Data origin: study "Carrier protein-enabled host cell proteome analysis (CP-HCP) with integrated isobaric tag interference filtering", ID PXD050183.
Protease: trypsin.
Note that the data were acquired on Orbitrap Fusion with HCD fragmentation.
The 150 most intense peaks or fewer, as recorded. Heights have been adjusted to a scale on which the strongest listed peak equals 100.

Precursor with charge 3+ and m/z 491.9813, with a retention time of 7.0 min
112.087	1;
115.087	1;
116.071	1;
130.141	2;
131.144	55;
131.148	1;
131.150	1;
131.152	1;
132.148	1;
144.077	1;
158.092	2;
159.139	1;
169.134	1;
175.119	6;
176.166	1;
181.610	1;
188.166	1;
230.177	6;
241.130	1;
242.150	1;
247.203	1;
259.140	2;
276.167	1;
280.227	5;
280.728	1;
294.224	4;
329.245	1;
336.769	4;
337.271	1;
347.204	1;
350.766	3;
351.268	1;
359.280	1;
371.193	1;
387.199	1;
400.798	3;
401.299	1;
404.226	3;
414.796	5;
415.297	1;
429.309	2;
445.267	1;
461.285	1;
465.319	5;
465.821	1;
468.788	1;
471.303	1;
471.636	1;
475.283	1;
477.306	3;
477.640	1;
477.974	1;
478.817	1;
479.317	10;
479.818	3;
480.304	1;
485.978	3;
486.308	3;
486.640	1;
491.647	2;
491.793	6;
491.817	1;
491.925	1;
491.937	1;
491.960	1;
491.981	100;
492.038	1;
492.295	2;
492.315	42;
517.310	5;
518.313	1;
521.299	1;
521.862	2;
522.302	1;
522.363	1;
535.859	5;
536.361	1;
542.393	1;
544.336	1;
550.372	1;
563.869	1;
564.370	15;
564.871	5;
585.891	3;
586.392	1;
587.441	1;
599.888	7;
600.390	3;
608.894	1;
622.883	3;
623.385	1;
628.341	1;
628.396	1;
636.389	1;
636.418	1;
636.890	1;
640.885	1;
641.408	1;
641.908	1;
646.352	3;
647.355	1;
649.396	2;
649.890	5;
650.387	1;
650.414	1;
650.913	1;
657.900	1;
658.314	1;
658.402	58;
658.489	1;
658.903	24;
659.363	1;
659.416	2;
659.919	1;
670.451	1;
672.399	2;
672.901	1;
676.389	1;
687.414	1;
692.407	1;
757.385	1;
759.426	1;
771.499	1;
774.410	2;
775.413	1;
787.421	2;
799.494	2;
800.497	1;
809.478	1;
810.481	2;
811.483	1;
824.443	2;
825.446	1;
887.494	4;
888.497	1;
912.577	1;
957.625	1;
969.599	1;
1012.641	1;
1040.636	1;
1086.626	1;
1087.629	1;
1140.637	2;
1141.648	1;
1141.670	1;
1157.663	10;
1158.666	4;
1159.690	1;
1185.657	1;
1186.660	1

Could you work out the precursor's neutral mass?
Result 1472.922 Da; calc: (m/z − 1.00728) × 3.

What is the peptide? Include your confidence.
(+229.16)-K(+229.16)LQELGATR - firm, 99%

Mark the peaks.
112.087 [imm(R-NH3)]; 130.141 [reporter ion]; 131.144 [reporter ion]; 131.148 [reporter ion]; 131.150 [reporter ion]; 158.092 [y1-NH3+]; 175.119 [y1+]; 259.140 [y2-NH3+]; 276.167 [y2+]; 294.224 [b1++]; 347.204 [y3+]; 350.766 [b2++]; 351.268 [b2++ 13C]; 387.199 [y4-NH3+]; 404.226 [y4+]; 414.796 [b3++]; 415.297 [b3++ 13C]; 479.317 [b4++]; 479.818 [b4++ 13C]; 485.978 [precursor-H2O+++]; 486.308 [precursor-NH3+++]; 486.640 [precursor-NH3+++ 13C]; 491.981 [precursor+++]; 492.315 [precursor+++ 13C]; 517.310 [y5+]; 518.313 [y5+ 13C]; 535.859 [b5++]; 536.361 [b5++ 13C]; 564.370 [b6++]; 564.871 [b6++ 13C]; 587.441 [b1+]; 599.888 [b7++]; 600.390 [b7++ 13C]; 628.341 [y6-H2O+]; 641.408 [b8-H2O++]; 641.908 [b8-H2O++ 13C]; 646.352 [y6+]; 647.355 [y6+ 13C]; 650.414 [b8++]; 650.913 [b8++ 13C]; 757.385 [y7-NH3+]; 774.410 [y7+]; 775.413 [y7+ 13C]; 887.494 [y8+]; 888.497 [y8+ 13C]; 957.625 [b4+]

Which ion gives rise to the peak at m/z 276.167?
m/z 276.167 is due to y2+, that is, the last 2 residues (TR), charge 1+.

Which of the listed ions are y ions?
y1, y2, y3, y4, y5, y6, y7 and y8.

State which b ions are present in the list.
b1, b2, b3, b4, b5, b6, b7 and b8.

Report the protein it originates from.
Large ribosomal subunit protein uL18 (rplR, P0C020), residues 17 to 25.